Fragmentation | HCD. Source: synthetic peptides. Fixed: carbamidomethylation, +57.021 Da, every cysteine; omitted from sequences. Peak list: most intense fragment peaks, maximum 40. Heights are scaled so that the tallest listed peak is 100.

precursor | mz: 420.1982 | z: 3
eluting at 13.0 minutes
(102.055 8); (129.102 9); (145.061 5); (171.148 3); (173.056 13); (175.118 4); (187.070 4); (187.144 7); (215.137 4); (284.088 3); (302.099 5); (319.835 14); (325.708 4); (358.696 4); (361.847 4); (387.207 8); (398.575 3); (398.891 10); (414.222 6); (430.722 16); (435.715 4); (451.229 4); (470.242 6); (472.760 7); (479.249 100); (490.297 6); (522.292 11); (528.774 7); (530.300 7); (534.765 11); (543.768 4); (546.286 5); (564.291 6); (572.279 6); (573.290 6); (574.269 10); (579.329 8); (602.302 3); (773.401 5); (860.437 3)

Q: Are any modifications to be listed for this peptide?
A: No, none.

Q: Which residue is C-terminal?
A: Arginine, symbol R.

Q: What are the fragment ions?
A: y1 = 175.118; y3 = 451.229; y4 = 579.329; y5 2+ = 358.696; y6 = 773.401; y6 2+ = 387.207; y7 = 860.437; y7 2+ = 430.722; y8 2+ = 479.249; y8 3+ = 319.835; y9 2+ = 543.768; y10 2+ = 572.279; b2 = 173.056; b3 = 302.099; y8-H2O 2+ = 470.242; y9-H2O 2+ = 534.765; b3-H2O = 284.088; a2 = 145.061; internal GE = 187.070; imm(E) = 102.055

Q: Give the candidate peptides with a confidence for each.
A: DGEPSGHKEFR
Match confidence: 99%